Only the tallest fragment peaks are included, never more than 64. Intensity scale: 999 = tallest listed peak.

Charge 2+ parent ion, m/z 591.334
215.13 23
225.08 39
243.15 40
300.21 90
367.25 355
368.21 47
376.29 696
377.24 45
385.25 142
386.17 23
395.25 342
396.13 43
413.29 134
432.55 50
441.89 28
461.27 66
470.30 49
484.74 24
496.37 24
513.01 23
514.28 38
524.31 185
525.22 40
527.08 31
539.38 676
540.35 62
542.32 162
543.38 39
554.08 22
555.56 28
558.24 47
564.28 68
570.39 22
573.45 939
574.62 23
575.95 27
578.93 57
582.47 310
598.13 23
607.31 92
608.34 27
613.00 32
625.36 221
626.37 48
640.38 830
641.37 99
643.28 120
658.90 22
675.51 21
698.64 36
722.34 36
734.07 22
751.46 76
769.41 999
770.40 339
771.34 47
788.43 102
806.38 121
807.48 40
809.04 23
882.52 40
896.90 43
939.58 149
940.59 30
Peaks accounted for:
mz,ion
376.29,y1 +K(tmt)
539.38,y2 +Y
640.38,y3 +T
769.41,y4 +E
882.52,y5 +I
939.58,y6 +G
470.30,y6^2
243.15,b2 +EL
300.21,b3 +G
413.29,b4 +I
542.32,b5 +E
643.28,b6 +T
806.38,b7 +Y
751.46,y4-18
225.08,b2-18
395.25,b4-18
524.31,b5-18
625.36,b6-18
788.43,b7-18
215.13,a2
514.28,a5
385.25,y4^2 or a4
582.47,parent-18^2
377.24,y1 M+1
396.13,b4-18 M+1
525.22,b5-18 M+1
540.35,y2 M+1
543.38,b5 M+1
626.37,b6-18 M+1
641.37,y3 M+1
770.40,y4 M+1
807.48,b7 M+1
940.59,y6 M+1
Peptide call: ELGIETYK(tmt) (65%); else ELGLETYK(tmt) (30%)

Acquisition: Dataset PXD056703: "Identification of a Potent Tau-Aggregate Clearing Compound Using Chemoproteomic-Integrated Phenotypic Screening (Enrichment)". The sample was obtained from Homo sapiens. Protease: trypsin. Spectra were acquired by CID fragmentation; the instrument was Orbitrap Fusion Lumos. Expect fragment mass errors of up to 0.5 m/z.